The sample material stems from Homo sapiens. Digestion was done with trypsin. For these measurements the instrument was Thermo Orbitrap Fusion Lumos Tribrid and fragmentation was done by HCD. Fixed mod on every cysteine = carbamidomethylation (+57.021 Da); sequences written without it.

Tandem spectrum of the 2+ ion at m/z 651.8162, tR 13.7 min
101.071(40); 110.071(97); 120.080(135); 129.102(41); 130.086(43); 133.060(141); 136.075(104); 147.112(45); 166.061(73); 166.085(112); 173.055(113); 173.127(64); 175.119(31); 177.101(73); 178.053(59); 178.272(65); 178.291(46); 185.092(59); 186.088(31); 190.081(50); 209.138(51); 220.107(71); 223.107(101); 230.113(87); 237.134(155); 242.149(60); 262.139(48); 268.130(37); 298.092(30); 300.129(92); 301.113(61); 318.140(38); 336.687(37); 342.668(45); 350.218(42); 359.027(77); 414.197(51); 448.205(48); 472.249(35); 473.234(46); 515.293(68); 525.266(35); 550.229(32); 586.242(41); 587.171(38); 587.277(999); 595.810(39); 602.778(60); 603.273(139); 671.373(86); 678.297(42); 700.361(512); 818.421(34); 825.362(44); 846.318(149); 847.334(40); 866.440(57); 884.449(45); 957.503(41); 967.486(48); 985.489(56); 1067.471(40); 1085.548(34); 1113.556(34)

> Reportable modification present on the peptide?
Negative.

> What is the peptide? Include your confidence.
SIRDDIPSTQGN
Confidence in the match: near certain

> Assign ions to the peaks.
133.060 y(1)
190.081 y(2)
318.140 y(3)
603.273 y(6)
472.249 b(4)
587.277 b(5)
700.361 b(6)
884.449 b(8)
985.489 b(9)
1113.556 b(10)
173.055 y(2)-NH3
300.129 y(3)-H2O
301.113 y(3)-NH3
586.242 y(6)-NH3
866.440 b(8)-H2O
967.486 b(9)-H2O
173.127 a(2)
957.503 a(9)
1085.548 a(10)
185.092 int. PS
186.088 int. QG
230.113 int. TQ
414.197 int. PSTQ
101.071 immonium Q

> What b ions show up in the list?
b4, b5, b6, b8, b9 and b10.